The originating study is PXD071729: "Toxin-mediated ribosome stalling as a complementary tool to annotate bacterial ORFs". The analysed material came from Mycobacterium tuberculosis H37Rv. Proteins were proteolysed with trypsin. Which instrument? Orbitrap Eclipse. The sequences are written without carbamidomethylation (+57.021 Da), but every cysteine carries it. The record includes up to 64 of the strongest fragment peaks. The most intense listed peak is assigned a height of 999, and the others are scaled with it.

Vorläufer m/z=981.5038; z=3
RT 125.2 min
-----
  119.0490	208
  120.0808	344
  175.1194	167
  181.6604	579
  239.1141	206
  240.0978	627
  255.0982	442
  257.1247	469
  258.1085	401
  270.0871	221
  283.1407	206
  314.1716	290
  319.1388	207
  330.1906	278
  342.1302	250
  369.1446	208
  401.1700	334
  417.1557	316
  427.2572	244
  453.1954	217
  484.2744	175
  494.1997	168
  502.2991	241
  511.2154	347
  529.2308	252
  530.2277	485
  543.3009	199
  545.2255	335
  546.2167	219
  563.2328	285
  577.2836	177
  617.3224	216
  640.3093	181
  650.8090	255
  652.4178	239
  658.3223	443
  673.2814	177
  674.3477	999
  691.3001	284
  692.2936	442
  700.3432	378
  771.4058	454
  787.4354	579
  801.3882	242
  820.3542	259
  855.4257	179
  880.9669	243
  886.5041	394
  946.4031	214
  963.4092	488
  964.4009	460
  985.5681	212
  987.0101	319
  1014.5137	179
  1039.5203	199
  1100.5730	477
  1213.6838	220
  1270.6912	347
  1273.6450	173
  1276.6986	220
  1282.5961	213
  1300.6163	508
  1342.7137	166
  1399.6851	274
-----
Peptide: PANFLDIGGGASAEVMAAGLDVVLGDQQVK [99%]
Modified residues: none
Formula: C128H208N34O43S
Intensity explained: 34%
Cleavages seen: 14 of 29
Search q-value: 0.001
Protein match: Succinate--CoA ligase [ADP-forming] subunit beta (sucC, P9WGC5)
Position in protein: 280-309
Precursor neutral mass: 2941.490 Da
Fragment annotation: Imm-F 120.08; b3+ 283.14; internal DVV 314.17; internal LDVV 427.26; y9-H2O++ 484.27; y4+ 502.30; b5+ 543.30; y5+ 617.32; b6-H2O+ 640.31; b6+ 658.32; y6+ 674.35; b7+ 771.41; y7+ 787.44; y8+ 886.50; y9+ 985.57; y11+ 1213.68; y12+ 1270.69; b14-H2O+ 1282.60; b14+ 1300.62; b15+ 1399.69